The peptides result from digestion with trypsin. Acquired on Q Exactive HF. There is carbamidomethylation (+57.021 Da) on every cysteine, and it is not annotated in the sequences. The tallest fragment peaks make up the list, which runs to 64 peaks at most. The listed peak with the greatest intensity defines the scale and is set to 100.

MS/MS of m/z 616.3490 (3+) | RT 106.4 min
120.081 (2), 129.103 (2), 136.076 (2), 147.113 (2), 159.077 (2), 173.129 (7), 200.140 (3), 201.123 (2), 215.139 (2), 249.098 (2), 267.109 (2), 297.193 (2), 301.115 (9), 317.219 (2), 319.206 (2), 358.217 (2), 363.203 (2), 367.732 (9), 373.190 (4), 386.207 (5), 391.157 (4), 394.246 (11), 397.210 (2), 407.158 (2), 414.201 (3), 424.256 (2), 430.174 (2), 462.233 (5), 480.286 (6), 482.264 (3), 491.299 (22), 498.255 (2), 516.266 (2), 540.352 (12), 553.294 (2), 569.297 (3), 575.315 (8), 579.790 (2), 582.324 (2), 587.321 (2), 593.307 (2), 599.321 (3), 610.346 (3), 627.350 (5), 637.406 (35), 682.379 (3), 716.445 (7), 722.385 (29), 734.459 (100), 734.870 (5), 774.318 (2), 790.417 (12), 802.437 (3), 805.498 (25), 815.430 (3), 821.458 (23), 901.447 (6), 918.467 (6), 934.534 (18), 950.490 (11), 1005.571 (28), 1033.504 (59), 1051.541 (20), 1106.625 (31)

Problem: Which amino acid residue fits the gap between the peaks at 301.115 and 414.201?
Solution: The gap equals 113.086 and corresponds to leucine or isoleucine (L/I), which has a residue mass of 113.084.

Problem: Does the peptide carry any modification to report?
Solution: No reportable modification.

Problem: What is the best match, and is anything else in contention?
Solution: GENILTLTAEAPPPAKPK, probability 0.99

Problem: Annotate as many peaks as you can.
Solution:
129.103  y1-H2O
147.113  y1
159.077  a2
200.140  internal AK
215.139  internal LT
297.193  internal PAK
301.115  b3
319.206  y6++
363.203  internal APPP
367.732  y7++
386.207  a4
394.246  internal PPAK
414.201  b4
491.299  internal PPPAK
540.352  y5
637.406  y6
734.459  y7
802.437  b16++
805.498  y8
934.534  y9
1005.571  y10
1106.625  y11